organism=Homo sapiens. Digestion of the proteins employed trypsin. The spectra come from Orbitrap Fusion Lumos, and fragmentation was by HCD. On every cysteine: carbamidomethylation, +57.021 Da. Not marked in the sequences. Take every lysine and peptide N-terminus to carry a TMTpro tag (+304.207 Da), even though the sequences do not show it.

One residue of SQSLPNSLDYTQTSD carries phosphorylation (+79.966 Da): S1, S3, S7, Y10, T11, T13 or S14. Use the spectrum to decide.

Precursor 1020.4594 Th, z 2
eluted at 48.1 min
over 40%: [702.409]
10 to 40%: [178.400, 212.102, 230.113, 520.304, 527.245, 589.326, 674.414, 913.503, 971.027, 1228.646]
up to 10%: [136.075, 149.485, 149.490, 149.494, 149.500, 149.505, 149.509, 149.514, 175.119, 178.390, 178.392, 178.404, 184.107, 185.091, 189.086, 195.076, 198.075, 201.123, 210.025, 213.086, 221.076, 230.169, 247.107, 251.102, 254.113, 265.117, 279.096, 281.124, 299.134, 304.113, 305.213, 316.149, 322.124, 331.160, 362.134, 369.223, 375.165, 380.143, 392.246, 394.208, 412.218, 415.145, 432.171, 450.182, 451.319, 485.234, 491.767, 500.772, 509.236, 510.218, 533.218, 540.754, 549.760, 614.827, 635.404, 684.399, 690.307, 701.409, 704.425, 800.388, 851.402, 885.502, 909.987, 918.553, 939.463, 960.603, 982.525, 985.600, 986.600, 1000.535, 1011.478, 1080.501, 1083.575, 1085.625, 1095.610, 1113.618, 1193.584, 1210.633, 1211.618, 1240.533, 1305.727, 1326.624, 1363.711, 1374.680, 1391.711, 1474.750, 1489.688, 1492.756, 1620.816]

site: S3 | peptide: SQS(ph)LPNSLDYTQTSD. Agreement with b1 at 392.246 and b2 at 520.304 is found for S3 but not for S1. Agreement with b4 at 800.388, b6 at 1011.478 and y11 at 1240.533 is found for S3 but not for S7. Checked against b6 at 1011.478, y11 at 1240.533 and b9 at 1326.624: S3 fits, no fit for Y10.

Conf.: very strong, 99%
Ions assigned:
m/z 136.075: imm(Y)
m/z 184.107: PN-CO internal
m/z 189.086: TS internal
m/z 201.123: SL internal
m/z 212.102: PN internal
m/z 221.076: y2
m/z 230.113: TQ internal
m/z 247.107: YT-H2O internal
m/z 251.102: DY-CO internal
m/z 265.117: YT internal
m/z 279.096: DY internal
m/z 281.124: PNS-H2O internal
m/z 299.134: PNS internal
m/z 304.113: y3-H2O
m/z 305.213: whole tag
m/z 316.149: SLD internal
m/z 322.124: y3
m/z 331.160: TQT internal
m/z 362.134: DYT-H2O internal
m/z 380.143: DYT internal
m/z 392.246: b1
m/z 412.218: LPNS internal
m/z 432.171: y4-H2O
m/z 450.182: y4
m/z 520.304: b2
m/z 527.245: PNSLD internal
m/z 533.218: y5-H2O
m/z 589.326: b3-H3PO4
m/z 690.307: PNSLDY internal
m/z 702.409: b4-H3PO4
m/z 800.388: b4
m/z 913.503: b6-H3PO4
m/z 1000.535: b7-H3PO4
m/z 1011.478: b6
m/z 1080.501: b7-H2O
m/z 1113.618: b8-H3PO4
m/z 1193.584: b8-H2O
m/z 1228.646: b9-H3PO4
m/z 1240.533: y11
m/z 1326.624: b9
m/z 1391.711: b10-H3PO4
m/z 1489.688: b10
m/z 1492.756: b11-H3PO4
m/z 1620.816: b12-H3PO4